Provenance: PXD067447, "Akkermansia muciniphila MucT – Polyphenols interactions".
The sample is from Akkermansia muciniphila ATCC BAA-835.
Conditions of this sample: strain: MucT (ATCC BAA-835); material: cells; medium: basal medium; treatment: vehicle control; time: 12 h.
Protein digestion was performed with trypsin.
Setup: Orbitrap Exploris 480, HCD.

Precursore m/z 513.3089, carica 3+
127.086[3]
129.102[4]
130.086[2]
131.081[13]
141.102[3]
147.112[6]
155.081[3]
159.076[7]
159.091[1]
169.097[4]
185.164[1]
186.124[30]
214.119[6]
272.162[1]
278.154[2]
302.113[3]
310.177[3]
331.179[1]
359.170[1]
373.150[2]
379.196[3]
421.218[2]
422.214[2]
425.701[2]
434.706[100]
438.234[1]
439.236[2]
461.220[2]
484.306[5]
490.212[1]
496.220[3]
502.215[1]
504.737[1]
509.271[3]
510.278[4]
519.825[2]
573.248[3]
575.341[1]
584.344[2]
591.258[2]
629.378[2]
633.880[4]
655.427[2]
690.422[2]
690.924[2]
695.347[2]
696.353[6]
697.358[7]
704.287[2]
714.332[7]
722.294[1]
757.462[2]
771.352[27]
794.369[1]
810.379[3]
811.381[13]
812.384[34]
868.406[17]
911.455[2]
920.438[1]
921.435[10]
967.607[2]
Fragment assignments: 131.081 is a_2 | 159.076 is b_2 | 272.162 is b_3 | 484.306 is y_9++ | 519.825 is y_10++ | 575.341 is y_11-H2O++ | 584.344 is y_11++ | 629.378 is y_6 | 633.880 is y_12++ | 690.422 is y_13++ | 690.924 is y_13++ iso1 | 757.462 is y_7 | 967.607 is y_9
Putative IDs:
  SALVEAPLKGGQLVR (fairly high)
Monoisotopic mass: 1536.8988 Da | Explained intensity: 12% | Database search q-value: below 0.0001 | Organism: Akkermansia muciniphila | Measured neutral mass: 1536.905 Da | Residues whose order the peaks leave open: S1-A2, P7-L8, G10-R15
Looks chimeric with: NVDWAQYK, charge 2, m/z 512.25; its peaks: 147.112 is y_1 | 214.119 is b_2 | 310.177 is y_2 | 438.234 is y_3 | 509.271 is y_4 | 695.347 is y_5 | 810.379 is y_6